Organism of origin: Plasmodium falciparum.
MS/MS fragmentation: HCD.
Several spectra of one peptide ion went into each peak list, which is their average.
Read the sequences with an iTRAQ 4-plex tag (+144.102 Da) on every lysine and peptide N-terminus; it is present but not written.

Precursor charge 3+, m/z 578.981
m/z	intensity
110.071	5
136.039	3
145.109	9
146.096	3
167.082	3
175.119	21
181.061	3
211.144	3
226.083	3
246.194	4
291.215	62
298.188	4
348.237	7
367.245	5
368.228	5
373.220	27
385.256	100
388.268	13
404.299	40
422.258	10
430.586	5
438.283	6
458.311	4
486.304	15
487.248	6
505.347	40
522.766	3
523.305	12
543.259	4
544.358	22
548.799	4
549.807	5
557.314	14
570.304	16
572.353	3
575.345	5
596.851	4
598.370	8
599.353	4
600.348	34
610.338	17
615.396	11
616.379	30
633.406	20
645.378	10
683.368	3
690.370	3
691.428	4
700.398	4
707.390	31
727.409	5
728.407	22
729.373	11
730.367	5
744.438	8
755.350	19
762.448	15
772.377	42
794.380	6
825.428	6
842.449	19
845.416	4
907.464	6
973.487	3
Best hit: IDLNQNMEQTLK (confidence 0.99)
Modified residues: only the fixed ones
Elemental formula: C68[13C]6H127N19[15N]2O24S
Calculated monoisotopic mass: 1733.9226 Da
Intensity explained: 44%
Bond coverage: 10 of 11
Labelled peaks: intact tag at 145.109, y1 at 291.215, b2 at 373.220, y2 at 404.299, a3 at 458.311, b3 at 486.304, y3 at 505.347, a4 at 572.353, b4 at 600.348, y4-H2O at 615.396, y4-NH3 at 616.379, y4 at 633.406, b5 at 728.407, y11-H2O++ at 730.367, y5-H2O at 744.438, y5 at 762.448, b6-NH3 at 825.428, b6 at 842.449, b7 at 973.487